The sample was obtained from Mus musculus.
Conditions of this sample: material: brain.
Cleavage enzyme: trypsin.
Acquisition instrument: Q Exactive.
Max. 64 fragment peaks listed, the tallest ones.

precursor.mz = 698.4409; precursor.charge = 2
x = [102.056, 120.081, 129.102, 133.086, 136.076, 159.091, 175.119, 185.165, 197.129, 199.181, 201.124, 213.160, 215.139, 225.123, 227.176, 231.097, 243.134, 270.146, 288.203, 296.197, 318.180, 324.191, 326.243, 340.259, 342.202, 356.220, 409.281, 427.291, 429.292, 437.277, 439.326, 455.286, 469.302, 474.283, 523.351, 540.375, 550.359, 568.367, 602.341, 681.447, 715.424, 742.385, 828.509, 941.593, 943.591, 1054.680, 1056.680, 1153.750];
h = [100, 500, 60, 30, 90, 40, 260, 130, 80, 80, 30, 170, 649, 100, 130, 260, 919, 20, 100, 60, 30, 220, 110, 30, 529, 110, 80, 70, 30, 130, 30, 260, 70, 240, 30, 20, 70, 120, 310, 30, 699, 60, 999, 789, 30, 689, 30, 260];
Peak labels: 102.06 = a1; 159.09 = imm. W; 175.12 = y1; 185.17 = int(LV-CO); 199.18 = int(LL-CO); 213.16 = int(LV); 215.14 = a2; 225.12 = b2-H2O; 227.18 = int(LL); 243.13 = b2; 288.20 = y2; 324.19 = b3-H2O; 326.24 = int(LVL); 340.26 = int(LLL); 342.20 = b3; 427.29 = a4; 437.28 = b4-H2O; 439.33 = int(LVLL); 455.29 = b4; 474.28 = y3; 540.38 = a5; 550.36 = b5-H2O; 568.37 = b5; 602.34 = y4; 715.42 = y5; 828.51 = y6; 941.59 = y7; 1054.68 = y8; 1153.75 = y9
ID: ELVLLLLQWIR
Match probability: 0.99
Modified residues: none
Formula: C68H114N16O15
Calculated monoisotopic mass: 1394.8650 Da
Explained intensity: 84%
Bonds covered: 9 of 10
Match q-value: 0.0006
Species: Mus musculus